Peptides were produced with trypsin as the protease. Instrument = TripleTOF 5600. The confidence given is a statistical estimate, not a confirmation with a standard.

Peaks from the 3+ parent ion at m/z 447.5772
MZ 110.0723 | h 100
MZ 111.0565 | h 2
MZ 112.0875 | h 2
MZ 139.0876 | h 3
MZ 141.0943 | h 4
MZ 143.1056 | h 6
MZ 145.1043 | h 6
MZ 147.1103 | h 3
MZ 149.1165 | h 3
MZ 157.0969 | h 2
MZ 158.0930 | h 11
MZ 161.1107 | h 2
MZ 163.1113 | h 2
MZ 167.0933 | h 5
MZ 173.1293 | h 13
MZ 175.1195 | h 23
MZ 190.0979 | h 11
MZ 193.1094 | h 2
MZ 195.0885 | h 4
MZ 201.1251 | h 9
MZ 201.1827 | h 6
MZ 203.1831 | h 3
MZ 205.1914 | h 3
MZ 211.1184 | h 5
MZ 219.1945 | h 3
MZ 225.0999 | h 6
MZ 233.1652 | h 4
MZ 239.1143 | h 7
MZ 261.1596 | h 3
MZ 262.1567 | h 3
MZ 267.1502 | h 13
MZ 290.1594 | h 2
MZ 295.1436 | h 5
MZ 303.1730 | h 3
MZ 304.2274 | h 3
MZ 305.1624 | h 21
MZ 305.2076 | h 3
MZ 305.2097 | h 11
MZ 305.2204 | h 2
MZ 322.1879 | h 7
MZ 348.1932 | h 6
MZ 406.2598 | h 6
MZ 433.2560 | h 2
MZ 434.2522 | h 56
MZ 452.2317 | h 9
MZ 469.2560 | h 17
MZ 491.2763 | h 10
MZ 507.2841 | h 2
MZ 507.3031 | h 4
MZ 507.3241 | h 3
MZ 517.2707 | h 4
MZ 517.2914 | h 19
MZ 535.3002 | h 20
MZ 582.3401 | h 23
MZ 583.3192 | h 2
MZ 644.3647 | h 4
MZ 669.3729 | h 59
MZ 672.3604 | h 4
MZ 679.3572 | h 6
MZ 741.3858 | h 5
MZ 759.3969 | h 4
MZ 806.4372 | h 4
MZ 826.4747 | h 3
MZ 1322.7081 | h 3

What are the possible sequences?
(itraq8)-ETHSLFFR
Chance of being right: 99%
Could also be: none close

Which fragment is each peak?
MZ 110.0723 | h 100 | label imm H
MZ 111.0565 | h 2 | label ?
MZ 112.0875 | h 2 | label imm R-NH3
MZ 139.0876 | h 3 | label ?
MZ 141.0943 | h 4 | label ?
MZ 143.1056 | h 6 | label ?
MZ 145.1043 | h 6 | label ?
MZ 147.1103 | h 3 | label ?
MZ 149.1165 | h 3 | label ?
MZ 157.0969 | h 2 | label ?
MZ 158.0930 | h 11 | label y1-NH3+
MZ 161.1107 | h 2 | label ?
MZ 163.1113 | h 2 | label ?
MZ 167.0933 | h 5 | label ?
MZ 173.1293 | h 13 | label internal SL-CO
MZ 175.1195 | h 23 | label y1+
MZ 190.0979 | h 11 | label ?
MZ 193.1094 | h 2 | label ?
MZ 195.0885 | h 4 | label ?
MZ 201.1251 | h 9 | label internal SL
MZ 201.1827 | h 6 | label ?
MZ 203.1831 | h 3 | label ?
MZ 205.1914 | h 3 | label ?
MZ 211.1184 | h 5 | label internal TH-CO
MZ 219.1945 | h 3 | label ?
MZ 225.0999 | h 6 | label internal HS
MZ 233.1652 | h 4 | label internal LF-CO
MZ 239.1143 | h 7 | label internal TH
MZ 261.1596 | h 3 | label internal LF
MZ 262.1567 | h 3 | label ?
MZ 267.1502 | h 13 | label internal FF-CO
MZ 290.1594 | h 2 | label ?
MZ 295.1436 | h 5 | label internal FF
MZ 303.1730 | h 3 | label ?
MZ 304.2274 | h 3 | label ?
MZ 305.1624 | h 21 | label y2-NH3+
MZ 305.2076 | h 3 | label ?
MZ 305.2097 | h 11 | label ?
MZ 305.2204 | h 2 | label ?
MZ 322.1879 | h 7 | label y2+
MZ 348.1932 | h 6 | label internal SLF
MZ 406.2598 | h 6 | label a1+
MZ 433.2560 | h 2 | label ?
MZ 434.2522 | h 56 | label b1+
MZ 452.2317 | h 9 | label y3-NH3+
MZ 469.2560 | h 17 | label y3+
MZ 491.2763 | h 10 | label ?
MZ 507.2841 | h 2 | label ?
MZ 507.3031 | h 4 | label a2+
MZ 507.3241 | h 3 | label ?
MZ 517.2707 | h 4 | label ?
MZ 517.2914 | h 19 | label b2-H2O+
MZ 535.3002 | h 20 | label b2+
MZ 582.3401 | h 23 | label y4+
MZ 583.3192 | h 2 | label ?
MZ 644.3647 | h 4 | label a3+
MZ 669.3729 | h 59 | label y5+
MZ 672.3604 | h 4 | label b3+
MZ 679.3572 | h 6 | label ?
MZ 741.3858 | h 5 | label b4-H2O+
MZ 759.3969 | h 4 | label b4+
MZ 806.4372 | h 4 | label y6+
MZ 826.4747 | h 3 | label ?
MZ 1322.7081 | h 3 | label ?

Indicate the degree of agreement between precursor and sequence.
With a calculated m/z of 447.5803, the error comes to -7.0 ppm.

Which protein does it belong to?
Dolichyl-diphosphooligosaccharide--protein glycosyltransferase 48 kDa subunit (DDOST, A0ABI7ZZP4), residues 41 to 48.

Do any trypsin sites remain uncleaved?
The peptide contains none.